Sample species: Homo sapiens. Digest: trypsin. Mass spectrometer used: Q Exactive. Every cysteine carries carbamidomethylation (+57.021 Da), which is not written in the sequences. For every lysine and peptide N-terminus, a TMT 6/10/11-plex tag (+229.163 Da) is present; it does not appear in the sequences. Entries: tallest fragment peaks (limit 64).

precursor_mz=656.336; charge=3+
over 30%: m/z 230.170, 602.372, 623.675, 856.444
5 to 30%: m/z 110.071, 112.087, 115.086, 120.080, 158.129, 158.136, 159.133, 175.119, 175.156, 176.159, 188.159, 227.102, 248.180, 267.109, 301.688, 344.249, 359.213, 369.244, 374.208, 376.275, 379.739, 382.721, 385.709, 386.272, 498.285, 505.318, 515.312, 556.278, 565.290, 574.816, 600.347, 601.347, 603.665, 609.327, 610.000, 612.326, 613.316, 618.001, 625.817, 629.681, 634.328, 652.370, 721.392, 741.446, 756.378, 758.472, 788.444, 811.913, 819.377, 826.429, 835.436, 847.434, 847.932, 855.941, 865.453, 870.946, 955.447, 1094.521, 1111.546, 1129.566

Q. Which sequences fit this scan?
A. REHS[Phospho]AFGDRPEK - high, 99%

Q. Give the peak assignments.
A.
- whole tag, 230.17
- p-H3PO4+++, 623.68
- y(3), 602.37
- y(1), 376.28
- imm. H, 110.07
- y(4)++, 379.74
- b(1), 386.27
- b(2), 515.31
- b(8)-H3PO4, 1111.55
- y(4)-NH3, 741.45
- y(2), 505.32
- b(4), 819.38
- y(4), 758.47
- y(9)-H3PO4++, 609.33
- imm. R-NH3, 112.09
- b(9)-H3PO4++, 634.33
- b(3), 652.37
- y(8)++, 574.82
- imm. F, 120.08
- b(4)-H3PO4, 721.39
- y(3)++, 301.69
- b(2)-NH3, 498.29
- b(8)-H3PO4++, 556.28

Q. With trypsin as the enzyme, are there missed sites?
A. Missed after R1; count 1.

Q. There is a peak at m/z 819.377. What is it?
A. Identity of m/z 819.377: b(4) - the first 4 residues (REHS), charge 1+.

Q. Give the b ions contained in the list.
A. b1, b2, b3 and b4.